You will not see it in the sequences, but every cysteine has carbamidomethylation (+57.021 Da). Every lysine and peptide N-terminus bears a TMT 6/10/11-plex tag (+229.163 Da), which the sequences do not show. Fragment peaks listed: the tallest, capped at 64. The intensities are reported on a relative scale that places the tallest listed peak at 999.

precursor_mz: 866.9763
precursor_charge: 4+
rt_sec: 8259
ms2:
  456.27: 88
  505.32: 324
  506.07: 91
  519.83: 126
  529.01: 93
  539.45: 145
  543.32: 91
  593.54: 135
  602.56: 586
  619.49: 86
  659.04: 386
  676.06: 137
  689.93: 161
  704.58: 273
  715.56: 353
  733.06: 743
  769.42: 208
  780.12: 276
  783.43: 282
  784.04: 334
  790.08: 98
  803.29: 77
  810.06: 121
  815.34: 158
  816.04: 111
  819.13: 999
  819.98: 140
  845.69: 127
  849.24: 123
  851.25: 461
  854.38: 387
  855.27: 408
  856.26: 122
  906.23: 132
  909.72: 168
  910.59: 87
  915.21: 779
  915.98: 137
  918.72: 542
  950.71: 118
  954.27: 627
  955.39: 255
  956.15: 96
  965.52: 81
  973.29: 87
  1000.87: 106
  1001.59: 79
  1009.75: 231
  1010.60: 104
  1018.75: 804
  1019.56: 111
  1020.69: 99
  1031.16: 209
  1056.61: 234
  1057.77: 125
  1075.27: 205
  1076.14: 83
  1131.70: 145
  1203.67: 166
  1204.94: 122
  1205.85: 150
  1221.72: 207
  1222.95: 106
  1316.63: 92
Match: LISPESTVM(+15.99)LLEAQAATGGIIDPHRNEK
Reliability: 99%
PTMs: oxidation on M9
Elemental formula: C145[13C]8H256N38[15N]2O48S
Calculated mass: 3463.8750 Da
Explained intensity: 56%
From protein: Desmoplakin (DSP, P15924)
Location: 2039-2066
Measured neutral mass: 3463.876 Da
Order not fixed by the main ion series: L1-I2, P4-E5, S6-V8, I20-N26, E27-K28
What each peak is: 456.27 (b2); 505.32 (y2); 543.32 (b3); 619.49 (y3 or y8^2); 659.04 (b10^2); 676.06 (y9^2); 704.58 (y10^2); 715.56 (b11^2); 733.06 (y11^2); 769.42 (b5); 819.13 (y13^2); 854.38 (y14^2); 906.23 (b15-18^2); 915.21 (b15^2); 918.72 (y15^2); 950.71 (b16^2); 954.27 (y16^2); 1009.75 (y6 or y17-18^2); 1018.75 (y17^2); 1056.61 (b8); 1057.77 (b8 13C); 1075.27 (y18^2); 1131.70 (y19^2); 1203.67 (b9); 1316.63 (b10)

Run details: The sample under study is from Homo sapiens. Digestion was done with trypsin. Instrument = Orbitrap Fusion Lumos; fragmentation = CID. Low-resolution MS/MS; allow 0.5 m/z on fragment masses.